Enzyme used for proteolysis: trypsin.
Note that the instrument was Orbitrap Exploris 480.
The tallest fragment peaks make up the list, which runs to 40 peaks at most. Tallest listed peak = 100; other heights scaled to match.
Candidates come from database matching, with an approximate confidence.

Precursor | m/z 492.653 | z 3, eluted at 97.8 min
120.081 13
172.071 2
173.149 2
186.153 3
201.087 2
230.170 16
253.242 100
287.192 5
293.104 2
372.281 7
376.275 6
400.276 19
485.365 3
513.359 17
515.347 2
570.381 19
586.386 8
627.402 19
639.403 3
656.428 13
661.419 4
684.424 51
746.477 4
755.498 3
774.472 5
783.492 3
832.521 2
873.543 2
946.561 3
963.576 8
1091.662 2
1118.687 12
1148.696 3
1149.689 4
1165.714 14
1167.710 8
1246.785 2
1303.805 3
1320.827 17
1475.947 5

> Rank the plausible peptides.
(tmt)-GLLNFVARK(tmt) [99%]

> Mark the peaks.
376.275 is y1, 287.192 is b1, 400.276 is b2, 513.359 is b3, 627.402 is b4, 774.472 is b5, 873.543 is b6, 515.347 is y2-NH3, 586.386 is y3-NH3, 832.521 is y5-NH3, 946.561 is y6-NH3, 372.281 is a2, 485.365 is a3, 746.477 is a5, 1475.947 is parent, 120.081 is imm. F, 230.170 is tag ion

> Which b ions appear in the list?
b1, b2, b3, b4, b5 and b6.